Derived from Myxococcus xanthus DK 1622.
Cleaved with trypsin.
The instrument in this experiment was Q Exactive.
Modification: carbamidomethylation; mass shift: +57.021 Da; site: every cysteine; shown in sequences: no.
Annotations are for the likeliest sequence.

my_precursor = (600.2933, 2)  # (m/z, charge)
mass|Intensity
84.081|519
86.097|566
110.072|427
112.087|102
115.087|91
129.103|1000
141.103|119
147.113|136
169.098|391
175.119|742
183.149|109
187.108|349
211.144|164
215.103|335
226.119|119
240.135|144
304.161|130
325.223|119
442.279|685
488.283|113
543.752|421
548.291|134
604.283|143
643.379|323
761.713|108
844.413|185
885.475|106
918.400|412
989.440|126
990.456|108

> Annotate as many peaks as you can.
175.119 is y1 +R, 304.161 is y2 +E, 604.283 is y4 +YH, 918.400 is y7 +AQD, 989.440 is y8 +A, 543.752 is y9++ +P, 211.144 is b2 +LP, 183.149 is a2, 240.135 is int(PAA), 86.097 is imm L/I, 110.072 is imm H, 112.087 is imm R-NH3

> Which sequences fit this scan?
- LPAAQDYHER 99%

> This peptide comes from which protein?
WD domain G-beta repeat/PBS lyase HEAT-like repeat protein (MXAN_0142, Q1DFZ8), residues 1495 to 1504.

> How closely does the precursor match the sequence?
The mass error is -0.9 ppm, as the calculated m/z is 600.2938.

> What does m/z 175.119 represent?
The m/z 175.119 peak is y1, meaning the last residue (R), charge 1+.

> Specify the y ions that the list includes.
y1, y2, y4, y7, y8 and y9.